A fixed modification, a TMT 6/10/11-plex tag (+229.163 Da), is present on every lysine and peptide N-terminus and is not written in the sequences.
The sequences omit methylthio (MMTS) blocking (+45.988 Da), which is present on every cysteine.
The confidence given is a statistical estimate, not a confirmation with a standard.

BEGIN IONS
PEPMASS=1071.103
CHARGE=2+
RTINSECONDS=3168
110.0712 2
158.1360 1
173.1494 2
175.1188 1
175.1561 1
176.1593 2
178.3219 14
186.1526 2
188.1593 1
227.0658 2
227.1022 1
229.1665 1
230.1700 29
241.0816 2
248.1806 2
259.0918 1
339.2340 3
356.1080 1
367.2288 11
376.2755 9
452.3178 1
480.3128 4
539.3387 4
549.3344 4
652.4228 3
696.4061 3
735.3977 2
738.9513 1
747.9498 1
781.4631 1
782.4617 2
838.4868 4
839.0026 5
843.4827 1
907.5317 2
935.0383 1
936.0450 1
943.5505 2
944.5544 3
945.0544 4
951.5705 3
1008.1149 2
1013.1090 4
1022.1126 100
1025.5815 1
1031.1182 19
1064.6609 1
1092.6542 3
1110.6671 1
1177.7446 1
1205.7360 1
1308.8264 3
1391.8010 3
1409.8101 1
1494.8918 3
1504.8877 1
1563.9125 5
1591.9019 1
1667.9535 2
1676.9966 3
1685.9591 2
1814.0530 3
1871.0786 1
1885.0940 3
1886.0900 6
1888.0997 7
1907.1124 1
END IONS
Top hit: HIS(+79.97)GEKLGELYK [firm]
Chemical formula: C86[13C]12H161N19[15N]3O28P | Theoretical neutral mass: 2140.1902 Da | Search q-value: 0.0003 | Protein match: Beta-enolase (Eno3, P21550) | Protein positions: 270-281 | Species: Mus musculus | Observed mass: 2140.191 Da | Order not shown by the fragments: G4-E5
Assigned peaks:
110.0712 immonium H
230.1700 intact tag
339.2340 a1
367.2288 b1
376.2755 y1
452.3178 a2
480.3128 b2
539.3387 y2
549.3344 b3-98
652.4228 y3
696.4061 b9-98^2+
735.3977 b5-98
738.9513 y9-18^2+
747.9498 y9^2+
781.4631 y4
782.4617 y10-98^2+
838.4868 y5
839.0026 y11-98^2+
951.5705 y6
1022.1126 parent-98^2+
1092.6542 b6-98
1205.7360 b7-98
1308.8264 y7
1391.8010 b9-98
1494.8918 y9
1504.8877 b10-98
1563.9125 y10-98
1667.9535 b11-98
1676.9966 y11-98

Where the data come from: The sample material stems from Mus musculus. The sample: strain: C57BL/6J; material: quadriceps muscle; extract: TiO2 phosphopeptide enrichment (acetyl-lysine flow-through); sex: female; mixed groups: young, aged, aged + Corylin, pooled reference. The protein sample was treated with trypsin for digestion. Note that the instrument was Orbitrap Fusion Lumos.